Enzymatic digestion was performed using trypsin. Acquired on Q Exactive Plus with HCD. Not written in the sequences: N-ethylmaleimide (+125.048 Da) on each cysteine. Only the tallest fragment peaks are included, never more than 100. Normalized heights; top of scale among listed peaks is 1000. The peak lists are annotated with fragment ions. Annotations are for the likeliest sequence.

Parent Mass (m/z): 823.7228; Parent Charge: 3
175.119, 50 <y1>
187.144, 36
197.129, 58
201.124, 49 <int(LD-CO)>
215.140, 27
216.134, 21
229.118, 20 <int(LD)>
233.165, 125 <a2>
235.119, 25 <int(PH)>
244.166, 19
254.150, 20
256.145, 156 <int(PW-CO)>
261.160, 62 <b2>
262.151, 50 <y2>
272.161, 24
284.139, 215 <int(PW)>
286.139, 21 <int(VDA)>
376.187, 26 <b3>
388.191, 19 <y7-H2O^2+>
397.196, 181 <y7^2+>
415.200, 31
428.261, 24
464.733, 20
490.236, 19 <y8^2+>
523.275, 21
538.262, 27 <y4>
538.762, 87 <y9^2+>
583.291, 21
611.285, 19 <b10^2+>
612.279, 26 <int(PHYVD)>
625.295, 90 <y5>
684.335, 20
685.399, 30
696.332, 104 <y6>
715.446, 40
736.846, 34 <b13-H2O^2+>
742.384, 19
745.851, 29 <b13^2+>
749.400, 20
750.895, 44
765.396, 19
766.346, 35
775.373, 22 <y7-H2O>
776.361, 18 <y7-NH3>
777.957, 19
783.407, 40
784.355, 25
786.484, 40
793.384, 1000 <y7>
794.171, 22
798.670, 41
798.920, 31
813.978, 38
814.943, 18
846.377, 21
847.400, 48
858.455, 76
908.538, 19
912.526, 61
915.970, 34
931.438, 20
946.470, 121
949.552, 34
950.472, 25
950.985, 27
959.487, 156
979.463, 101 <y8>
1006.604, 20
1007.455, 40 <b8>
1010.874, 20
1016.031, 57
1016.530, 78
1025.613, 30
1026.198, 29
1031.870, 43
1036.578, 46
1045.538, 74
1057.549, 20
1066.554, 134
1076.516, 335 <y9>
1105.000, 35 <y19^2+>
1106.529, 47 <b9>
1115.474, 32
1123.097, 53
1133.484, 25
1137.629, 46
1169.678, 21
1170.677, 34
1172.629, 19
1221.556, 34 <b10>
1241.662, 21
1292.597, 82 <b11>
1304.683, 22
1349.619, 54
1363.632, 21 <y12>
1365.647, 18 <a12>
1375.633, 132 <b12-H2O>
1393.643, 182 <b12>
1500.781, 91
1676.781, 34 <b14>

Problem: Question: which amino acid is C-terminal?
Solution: That is arginine (R).

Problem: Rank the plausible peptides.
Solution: FLDSFPHYVDATPWPASFESR - near certain, 99%

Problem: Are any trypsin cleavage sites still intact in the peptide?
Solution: None present.

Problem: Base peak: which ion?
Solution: The ion y7 accounts for m/z 793.384: the last 7 residues (PASFESR), charge 1+.